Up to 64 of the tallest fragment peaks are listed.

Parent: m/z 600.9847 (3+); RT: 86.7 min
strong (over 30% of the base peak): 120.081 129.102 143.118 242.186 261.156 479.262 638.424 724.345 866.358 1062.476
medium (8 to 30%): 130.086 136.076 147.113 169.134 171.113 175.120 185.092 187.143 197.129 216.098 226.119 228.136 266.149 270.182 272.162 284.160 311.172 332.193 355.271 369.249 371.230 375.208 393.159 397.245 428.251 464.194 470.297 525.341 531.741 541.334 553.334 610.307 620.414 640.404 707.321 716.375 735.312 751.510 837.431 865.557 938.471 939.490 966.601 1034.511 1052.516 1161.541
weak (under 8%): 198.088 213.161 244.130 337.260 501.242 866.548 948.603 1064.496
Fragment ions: y1 +K at 147.11, y2 +N at 261.16, y6 at 735.31, y7 +M at 866.36, y9 +PV at 1062.48, y9^2+ at 531.74, y10 +V at 1161.54, b2 +GI at 171.11, b3 +V at 270.18, b5 +SA at 428.25, b6 +L at 541.33, b7 +V at 640.40, y1-18 at 129.10, y1-17 at 130.09, y2-17 at 244.13, a2 at 143.12, a3 at 242.19, internal SAL at 272.16, internal IVSA at 371.23
Ranked matches: {"GIVSALVVPVMEEESNK": 0.99}
Modifications: none
Mass error: -0.9 ppm
Share of listed intensity explained: 38%
From protein: Vitellogenin domain-containing protein (pum2, A0A8C4GTF6)
Residues: 139-155
Observed mass: 1799.932 Da
Likely interfering peptide: LKLPSVINTLNMFANK [z=3] - y3 at 332.19, b3 at 355.27, y4 at 479.26, b6 at 638.42, y6 at 724.35, b7 at 751.51, y7 at 837.43, y8 at 938.47, b9 at 966.60, y9 at 1052.52

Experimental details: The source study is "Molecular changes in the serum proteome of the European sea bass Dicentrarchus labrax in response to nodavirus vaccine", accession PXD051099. Organism: Dicentrarchus labrax. Recorded for this sample: material: blood serum. Digested with trypsin. The instrument in this experiment was Orbitrap Exploris 480.